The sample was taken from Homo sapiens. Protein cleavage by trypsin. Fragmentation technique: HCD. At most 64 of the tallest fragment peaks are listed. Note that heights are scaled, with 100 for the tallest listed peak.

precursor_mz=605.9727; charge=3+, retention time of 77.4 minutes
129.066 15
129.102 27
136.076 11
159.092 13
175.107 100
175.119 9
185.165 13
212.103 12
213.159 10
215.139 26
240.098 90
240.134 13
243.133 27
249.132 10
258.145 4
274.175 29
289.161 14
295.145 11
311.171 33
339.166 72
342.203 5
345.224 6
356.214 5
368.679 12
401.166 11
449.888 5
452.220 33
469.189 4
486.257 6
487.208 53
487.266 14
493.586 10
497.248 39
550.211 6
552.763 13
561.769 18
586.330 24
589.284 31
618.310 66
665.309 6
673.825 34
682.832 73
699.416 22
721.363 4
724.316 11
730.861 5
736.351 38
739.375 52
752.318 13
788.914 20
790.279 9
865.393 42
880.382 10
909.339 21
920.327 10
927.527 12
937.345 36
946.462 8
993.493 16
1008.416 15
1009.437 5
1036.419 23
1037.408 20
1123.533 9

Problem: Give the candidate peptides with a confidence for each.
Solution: [Gln->pyro-Glu]-QQVLELEKEFHYNR (high)

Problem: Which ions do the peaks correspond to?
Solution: imm(Y) at 136.076, y(1) at 175.119, internal VL-CO at 185.165, a(2) at 212.103, internal VL at 213.159, internal LE-CO at 215.139, b(2) at 240.098, internal EK-H2O at 240.134, internal LE at 243.133, internal EK at 258.145, y(2) at 289.161, y(4)++ at 295.145, a(3) at 311.171, b(3) at 339.166, internal VLE at 342.203, y(5)++ at 368.679, y(3) at 452.220, y(7)++ at 497.248, y(8)-H2O++ at 552.763, y(8)++ at 561.769, y(4) at 589.284, y(9)++ at 618.310, y(10)-H2O++ at 673.825, y(10)++ at 682.832, y(11)-NH3++ at 730.861, y(5) at 736.351, y(11)++ at 739.375, y(12)++ at 788.914, y(6) at 865.393, y(7) at 993.493

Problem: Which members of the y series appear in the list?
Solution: y1, y2, y3, y4, y5, y6, y7, y8, y9, y10, y11 and y12.